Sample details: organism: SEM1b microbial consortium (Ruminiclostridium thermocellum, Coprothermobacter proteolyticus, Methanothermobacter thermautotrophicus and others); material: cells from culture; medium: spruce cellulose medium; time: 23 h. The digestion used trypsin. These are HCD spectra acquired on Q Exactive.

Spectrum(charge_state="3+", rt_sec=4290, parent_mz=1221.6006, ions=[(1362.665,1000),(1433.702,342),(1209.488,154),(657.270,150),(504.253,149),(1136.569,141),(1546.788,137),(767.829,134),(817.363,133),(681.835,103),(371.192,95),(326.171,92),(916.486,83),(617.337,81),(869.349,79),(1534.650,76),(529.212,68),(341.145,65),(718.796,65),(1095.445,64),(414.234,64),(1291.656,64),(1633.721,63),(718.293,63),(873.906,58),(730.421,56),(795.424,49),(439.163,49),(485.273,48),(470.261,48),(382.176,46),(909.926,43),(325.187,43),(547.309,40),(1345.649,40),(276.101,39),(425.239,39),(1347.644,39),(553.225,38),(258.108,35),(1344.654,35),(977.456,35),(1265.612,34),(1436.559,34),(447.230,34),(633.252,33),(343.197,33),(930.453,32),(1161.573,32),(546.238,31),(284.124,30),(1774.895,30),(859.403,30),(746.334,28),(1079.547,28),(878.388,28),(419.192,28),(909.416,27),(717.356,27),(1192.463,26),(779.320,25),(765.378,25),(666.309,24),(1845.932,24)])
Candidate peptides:
1. AFYM[+15.9949]QPDPENPEVVLAADLLAPEGYGEIIGGSQR: 99%
Mods: oxidation on M4 | Molecular formula: C163H248N40O54S | Mass error: +5.2 ppm | Matched intensity: 74% | Cleavages seen: 21 of 33 | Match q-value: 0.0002 | Taxon: Coprothermobacter proteolyticus | Measured neutral mass: 3661.780 Da
Assignments: 258.11 (internal AAD) | 276.10 (internal M[+15.9949]Q) | 284.12 (internal PEG) | 326.17 (internal PEV) | 341.15 (internal QPD) | 371.19 (internal LAAD) | 382.18 (b3+) | 425.24 (internal PEVV) | 439.16 (internal YM[+15.9949]Q) | 447.23 (y4+) | 504.25 (y5+) | 529.21 (b4+) | 553.23 (internal PDPEN) | 617.34 (y6+) | 633.25 (internal PEGYGE) | 657.27 (b5+) | 666.31 (internal PENPEV) | 681.84 (y13++) | 717.36 (y14++) | 730.42 (y7+) | 765.38 (y15-NH3++) | 869.35 (b7+) | 916.49 (y9+) | 1079.55 (y10+) | 1095.45 (b9+) | 1136.57 (y11+) | 1192.46 (b10-NH3+) | 1209.49 (b10+) | 1265.61 (y12+) | 1344.65 (y13-H2O+) | 1345.65 (y13-NH3+) | 1362.67 (y13+) | 1433.70 (y14+) | 1534.65 (b13+) | 1546.79 (y15+) | 1633.72 (b14+) | 1774.90 (y17+) | 1845.93 (y18+)